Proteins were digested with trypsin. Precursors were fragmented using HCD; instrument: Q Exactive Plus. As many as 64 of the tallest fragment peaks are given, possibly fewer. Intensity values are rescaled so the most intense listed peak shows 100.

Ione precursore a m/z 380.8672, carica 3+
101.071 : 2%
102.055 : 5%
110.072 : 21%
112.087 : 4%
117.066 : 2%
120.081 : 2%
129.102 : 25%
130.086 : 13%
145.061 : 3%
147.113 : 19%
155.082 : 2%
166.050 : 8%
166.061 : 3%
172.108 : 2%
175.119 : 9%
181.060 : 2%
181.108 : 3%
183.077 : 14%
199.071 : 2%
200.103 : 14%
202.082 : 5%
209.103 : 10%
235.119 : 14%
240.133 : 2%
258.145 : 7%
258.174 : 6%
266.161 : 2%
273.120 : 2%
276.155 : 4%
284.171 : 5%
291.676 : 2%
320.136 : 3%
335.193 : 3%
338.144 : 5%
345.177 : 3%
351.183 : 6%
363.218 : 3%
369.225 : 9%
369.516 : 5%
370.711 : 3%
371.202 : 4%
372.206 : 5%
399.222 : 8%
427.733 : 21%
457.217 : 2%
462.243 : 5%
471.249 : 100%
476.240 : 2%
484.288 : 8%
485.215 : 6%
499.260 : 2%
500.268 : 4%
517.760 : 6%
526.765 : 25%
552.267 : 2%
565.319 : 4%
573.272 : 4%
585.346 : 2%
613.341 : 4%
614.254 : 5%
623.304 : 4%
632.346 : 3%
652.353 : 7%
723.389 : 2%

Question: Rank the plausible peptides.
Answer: AQSGGASGRPPR
Confidence in the match: 99%

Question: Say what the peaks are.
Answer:
mz,ion
175.119,y1
369.225,y3
291.676,y5++
335.193,y6++
370.711,y7++
399.222,y8++
427.733,y9++
471.249,y10++
200.103,b2
565.319,y5-NH3
652.353,y6-NH3
723.389,y7-NH3
462.243,y10-H2O++
526.765,y11-NH3++
183.077,b2-NH3
172.108,a2
117.066,int(SG-CO)
145.061,int(SG)
202.082,int(SGG)
273.120,int(QSG)
101.071,imm(Q)
112.087,imm(R-NH3)

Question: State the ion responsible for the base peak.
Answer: m/z 471.249, ion y10++, the last 10 residues (SGGASGRPPR), charge 2+.

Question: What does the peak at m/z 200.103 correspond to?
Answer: m/z 200.103, ion b2, the first 2 residues (AQ), charge 1+.

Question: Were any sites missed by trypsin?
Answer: Missed cleavages: none.